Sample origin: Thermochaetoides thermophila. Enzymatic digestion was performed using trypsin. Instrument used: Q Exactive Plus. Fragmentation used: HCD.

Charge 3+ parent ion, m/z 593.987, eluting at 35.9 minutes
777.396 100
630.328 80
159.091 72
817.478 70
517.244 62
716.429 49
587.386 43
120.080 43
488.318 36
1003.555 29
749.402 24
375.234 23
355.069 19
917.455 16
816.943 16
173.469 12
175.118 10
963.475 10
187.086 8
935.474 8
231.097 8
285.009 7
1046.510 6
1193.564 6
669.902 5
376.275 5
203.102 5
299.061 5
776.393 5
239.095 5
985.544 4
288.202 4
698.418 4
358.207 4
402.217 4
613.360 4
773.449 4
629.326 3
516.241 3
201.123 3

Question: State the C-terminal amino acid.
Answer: It is arginine (R).

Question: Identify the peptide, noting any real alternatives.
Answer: [TMT6plex]-GDDLFWTEVLSLR
P(correct): 99%

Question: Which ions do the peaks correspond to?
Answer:
ion	m/z
immonium F	120.080
immonium W	159.091
y1	175.118
LS internal	201.123
TE-28 internal	203.102
TE internal	231.097
y2	288.202
y3-17	358.207
y3	375.234
b2	402.217
y4	488.318
WTEV internal	516.241
b3	517.244
y5	587.386
b4	630.328
y6-18	698.418
y6	716.429
a5	749.402
b5	777.396
y7	817.478
a6	935.474
b6	963.475
y8-18	985.544
y8	1003.555
b7-18	1046.510
b8	1193.564

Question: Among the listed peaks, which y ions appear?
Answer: y1, y2, y3, y4, y5, y6, y7 and y8.

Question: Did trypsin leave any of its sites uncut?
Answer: Count: 0.

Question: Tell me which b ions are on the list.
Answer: b2, b3, b4, b5, b6 and b8.